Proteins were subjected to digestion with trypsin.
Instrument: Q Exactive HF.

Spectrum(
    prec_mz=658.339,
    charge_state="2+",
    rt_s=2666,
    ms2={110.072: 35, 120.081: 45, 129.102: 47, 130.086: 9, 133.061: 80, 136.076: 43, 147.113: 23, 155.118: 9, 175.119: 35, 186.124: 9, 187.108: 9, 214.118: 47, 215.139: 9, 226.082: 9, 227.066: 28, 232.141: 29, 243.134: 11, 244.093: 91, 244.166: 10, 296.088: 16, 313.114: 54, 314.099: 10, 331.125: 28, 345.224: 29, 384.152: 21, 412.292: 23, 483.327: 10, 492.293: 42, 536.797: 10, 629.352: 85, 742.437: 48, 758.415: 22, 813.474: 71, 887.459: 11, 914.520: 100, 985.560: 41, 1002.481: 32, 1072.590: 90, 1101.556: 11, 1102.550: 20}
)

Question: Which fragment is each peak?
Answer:
175.119  y1
232.141  y2
345.224  y3
492.293  y4
629.352  y5
742.437  y6
813.474  y7
914.520  y8
985.560  y9
1072.590  y10
536.797  y10 2+
244.093  b2
331.125  b3
226.082  b2-H2O
227.066  b2-NH3
313.114  b3-H2O
314.099  b3-NH3
384.152  b4-H2O
110.072  Imm-H
120.081  Imm-F

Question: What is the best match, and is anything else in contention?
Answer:
#1 DQSATALHFLGR (99%)

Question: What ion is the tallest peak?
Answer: The peak at m/z 914.520 belongs to y8, i.e. the last 8 residues (TALHFLGR), charge 1+.